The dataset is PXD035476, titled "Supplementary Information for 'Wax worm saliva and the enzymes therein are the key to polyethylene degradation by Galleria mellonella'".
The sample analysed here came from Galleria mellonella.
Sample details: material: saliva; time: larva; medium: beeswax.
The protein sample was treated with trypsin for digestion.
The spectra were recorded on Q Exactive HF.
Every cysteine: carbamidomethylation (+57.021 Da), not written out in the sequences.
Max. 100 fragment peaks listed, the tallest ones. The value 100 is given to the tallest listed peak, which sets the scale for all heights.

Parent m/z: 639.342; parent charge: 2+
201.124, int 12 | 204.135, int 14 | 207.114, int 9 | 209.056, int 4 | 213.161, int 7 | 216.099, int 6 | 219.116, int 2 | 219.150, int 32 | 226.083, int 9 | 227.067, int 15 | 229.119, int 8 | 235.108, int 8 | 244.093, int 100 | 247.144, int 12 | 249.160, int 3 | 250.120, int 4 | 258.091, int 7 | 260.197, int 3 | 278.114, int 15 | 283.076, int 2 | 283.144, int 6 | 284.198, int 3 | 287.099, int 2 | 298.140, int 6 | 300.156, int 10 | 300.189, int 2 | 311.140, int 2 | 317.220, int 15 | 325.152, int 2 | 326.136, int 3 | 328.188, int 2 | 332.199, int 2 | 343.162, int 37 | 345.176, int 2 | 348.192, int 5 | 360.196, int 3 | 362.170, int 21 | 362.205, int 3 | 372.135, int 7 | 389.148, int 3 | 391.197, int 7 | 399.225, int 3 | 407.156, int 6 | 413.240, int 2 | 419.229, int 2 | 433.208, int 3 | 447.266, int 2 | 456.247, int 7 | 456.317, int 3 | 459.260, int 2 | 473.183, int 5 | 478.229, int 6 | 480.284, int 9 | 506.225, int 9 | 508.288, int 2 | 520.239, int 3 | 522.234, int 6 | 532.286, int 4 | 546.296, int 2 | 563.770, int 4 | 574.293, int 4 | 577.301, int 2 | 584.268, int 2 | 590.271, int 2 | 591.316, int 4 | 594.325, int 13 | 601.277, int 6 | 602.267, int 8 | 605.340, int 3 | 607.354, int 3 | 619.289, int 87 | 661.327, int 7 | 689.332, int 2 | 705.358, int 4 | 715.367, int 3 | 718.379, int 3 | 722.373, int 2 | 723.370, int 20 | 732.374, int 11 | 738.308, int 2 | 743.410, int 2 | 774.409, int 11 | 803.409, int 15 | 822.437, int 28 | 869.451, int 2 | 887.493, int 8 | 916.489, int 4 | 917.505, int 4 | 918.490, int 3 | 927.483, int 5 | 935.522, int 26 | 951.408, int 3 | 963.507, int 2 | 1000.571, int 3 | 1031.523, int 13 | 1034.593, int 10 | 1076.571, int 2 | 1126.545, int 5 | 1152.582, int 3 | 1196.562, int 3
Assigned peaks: no assignments
ID: no peptide assigned
Observed mass: 1276.669 Da